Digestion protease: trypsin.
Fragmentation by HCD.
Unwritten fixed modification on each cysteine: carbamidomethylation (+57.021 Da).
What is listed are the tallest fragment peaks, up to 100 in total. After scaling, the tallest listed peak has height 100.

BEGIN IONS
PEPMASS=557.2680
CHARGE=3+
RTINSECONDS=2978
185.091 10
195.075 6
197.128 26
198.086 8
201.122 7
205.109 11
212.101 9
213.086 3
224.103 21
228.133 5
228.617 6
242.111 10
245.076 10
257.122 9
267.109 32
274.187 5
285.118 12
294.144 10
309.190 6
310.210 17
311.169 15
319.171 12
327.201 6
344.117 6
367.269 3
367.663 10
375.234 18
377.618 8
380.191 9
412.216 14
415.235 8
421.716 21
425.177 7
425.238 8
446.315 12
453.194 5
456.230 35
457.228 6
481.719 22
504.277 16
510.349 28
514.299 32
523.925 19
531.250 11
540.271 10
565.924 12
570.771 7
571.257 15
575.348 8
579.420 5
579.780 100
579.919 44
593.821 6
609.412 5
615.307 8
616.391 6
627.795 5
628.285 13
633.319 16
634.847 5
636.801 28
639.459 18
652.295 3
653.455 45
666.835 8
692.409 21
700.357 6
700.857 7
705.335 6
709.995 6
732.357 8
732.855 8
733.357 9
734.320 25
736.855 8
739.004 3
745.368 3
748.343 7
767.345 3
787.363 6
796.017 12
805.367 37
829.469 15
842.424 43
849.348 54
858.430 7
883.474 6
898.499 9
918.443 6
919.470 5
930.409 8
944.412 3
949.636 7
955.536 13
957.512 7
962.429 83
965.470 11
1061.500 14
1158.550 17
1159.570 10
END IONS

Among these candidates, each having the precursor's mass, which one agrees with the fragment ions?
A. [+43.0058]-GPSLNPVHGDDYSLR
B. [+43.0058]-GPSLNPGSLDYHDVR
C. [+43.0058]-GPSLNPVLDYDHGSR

C, [+43.0058]-GPSLNPVLDYDHGSR. Matched b and y ions per candidate: 12 for A, 10 for B and 19 for C.

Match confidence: 0.99
Peak assignments: 579.78 [y10^2+]; 962.43 [y8]; 849.35 [y7]; 456.23 [y4]; 267.11 [b3-18]; 636.80 [y11^2+]; 734.32 [y6]; 481.72 [y8^2+]; 523.93 [y14^3+]; 310.21 [internal PVL]; 1158.55 [y10]; 311.17 [internal NPV]; 571.26 [y5]; 1061.50 [y9]; 412.22 [internal PSLN]; 628.29 [y11-17^2+]; 319.17 [y3]; 285.12 [b3]; 531.25 [y9^2+]; 367.66 [y6^2+]; 257.12 [a3]; 380.19 [b4-18]; 425.24 [internal PVLD]; 736.86 [y13^2+]; 198.09 [b2]; 425.18 [y7^2+]; 570.77 [y10-18^2+]; 748.34 [b14^2+]; 228.62 [y4^2+]; 627.80 [y11-18^2+]; 944.41 [y8-18]